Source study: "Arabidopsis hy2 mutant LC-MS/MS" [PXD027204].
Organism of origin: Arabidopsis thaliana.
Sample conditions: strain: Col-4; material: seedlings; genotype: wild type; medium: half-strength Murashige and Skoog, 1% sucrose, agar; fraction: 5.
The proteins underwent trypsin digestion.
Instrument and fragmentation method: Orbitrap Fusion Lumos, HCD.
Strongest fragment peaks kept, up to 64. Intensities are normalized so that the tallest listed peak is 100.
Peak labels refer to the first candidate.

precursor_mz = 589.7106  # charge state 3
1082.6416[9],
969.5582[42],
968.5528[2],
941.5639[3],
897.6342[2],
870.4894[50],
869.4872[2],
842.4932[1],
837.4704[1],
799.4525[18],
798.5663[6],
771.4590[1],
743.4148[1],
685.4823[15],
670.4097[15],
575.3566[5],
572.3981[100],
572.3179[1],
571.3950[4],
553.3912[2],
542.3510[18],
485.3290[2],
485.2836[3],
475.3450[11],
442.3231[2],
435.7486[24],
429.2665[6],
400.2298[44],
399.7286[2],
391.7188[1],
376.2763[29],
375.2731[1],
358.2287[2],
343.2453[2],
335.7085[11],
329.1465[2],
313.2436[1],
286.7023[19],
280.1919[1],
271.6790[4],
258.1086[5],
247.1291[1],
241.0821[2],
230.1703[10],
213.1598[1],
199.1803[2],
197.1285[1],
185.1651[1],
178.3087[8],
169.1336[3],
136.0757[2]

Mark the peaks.
376.2763  y(1)
475.3450  y(2)
572.3981  y(3)
286.7023  y(3) 2+
685.4823  y(4)
343.2453  y(4) 2+
798.5663  y(5)
897.6342  y(6)
358.2287  b(1)
429.2665  b(2)
542.3510  b(3)
670.4097  b(4)
799.4525  b(5)
870.4894  b(6)
969.5582  b(7)
1082.6416  b(8)
771.4590  a(5)
842.4932  a(6)
941.5639  a(7)
169.1336  internal PV-CO
185.1651  internal VI-CO
197.1285  internal PV
213.1598  internal VI
258.1086  internal QE
329.1465  internal QEA
230.1703  intact tag

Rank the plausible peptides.
[TMT6plex]-QALQEAVILPVK[TMT6plex]
Match probability: 0.99
Next best: none